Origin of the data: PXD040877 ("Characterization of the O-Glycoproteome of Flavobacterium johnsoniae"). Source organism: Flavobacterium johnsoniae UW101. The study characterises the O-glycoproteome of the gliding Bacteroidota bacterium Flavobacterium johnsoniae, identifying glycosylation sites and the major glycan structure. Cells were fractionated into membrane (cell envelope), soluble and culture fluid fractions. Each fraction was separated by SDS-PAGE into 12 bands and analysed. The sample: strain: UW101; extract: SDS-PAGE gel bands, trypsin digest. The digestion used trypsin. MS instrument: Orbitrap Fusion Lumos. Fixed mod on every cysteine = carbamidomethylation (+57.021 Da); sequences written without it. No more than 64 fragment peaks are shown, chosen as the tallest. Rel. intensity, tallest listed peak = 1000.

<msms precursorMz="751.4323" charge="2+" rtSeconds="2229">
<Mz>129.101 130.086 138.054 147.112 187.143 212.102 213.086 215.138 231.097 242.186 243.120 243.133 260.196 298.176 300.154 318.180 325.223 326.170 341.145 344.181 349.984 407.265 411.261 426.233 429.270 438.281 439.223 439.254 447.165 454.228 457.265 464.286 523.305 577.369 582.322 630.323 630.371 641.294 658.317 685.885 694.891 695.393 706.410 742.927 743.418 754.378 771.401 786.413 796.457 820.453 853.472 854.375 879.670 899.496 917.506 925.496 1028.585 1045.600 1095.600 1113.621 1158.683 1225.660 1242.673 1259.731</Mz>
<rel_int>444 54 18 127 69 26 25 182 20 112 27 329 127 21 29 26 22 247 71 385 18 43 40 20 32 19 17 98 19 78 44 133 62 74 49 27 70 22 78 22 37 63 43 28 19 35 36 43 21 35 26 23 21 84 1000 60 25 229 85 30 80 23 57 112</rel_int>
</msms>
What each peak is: 129.101 = y1-H2O, 130.086 = y1-NH3, 147.112 = y1, 212.102 = PN internal, 213.086 = ET-H2O internal, 215.138 = a2, 231.097 = ET internal, 242.186 = y2-H2O, 243.133 = b2, 260.196 = y2, 300.154 = EIG internal, 318.180 = IGF internal, 326.170 = b3-H2O, 341.145 = PNE internal, 344.181 = b3, 407.265 = y3, 429.270 = a4, 439.254 = b4-H2O, 454.228 = PNEI internal, 457.265 = b4, 464.286 = y4, 523.305 = y9^2+, 577.369 = y5, 630.371 = y11^2+, 658.317 = PNEIGF internal, 685.885 = y12-H2O^2+, 694.891 = y12^2+, 706.410 = y6, 796.457 = b7, 820.453 = y7, 899.496 = y8-H2O, 917.506 = y8, 925.496 = b8, 1045.600 = y9, 1095.600 = b10, 1158.683 = y10, 1242.673 = b11, 1259.731 = y11
Best candidate: IETLKPNEIGFLK
Estimated confidence: 0.99
Other candidates: none close
Elemental formula: C70H116N16O20
Bonds covered: 12 of 12
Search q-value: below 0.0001
Source protein: Peptidase family M1, membrane alanine aminopeptidase (Fjoh_1191, A5FKP8)
Residues: 123-135
Species: Flavobacterium johnsoniae
Precursor neutral mass: 1500.850 Da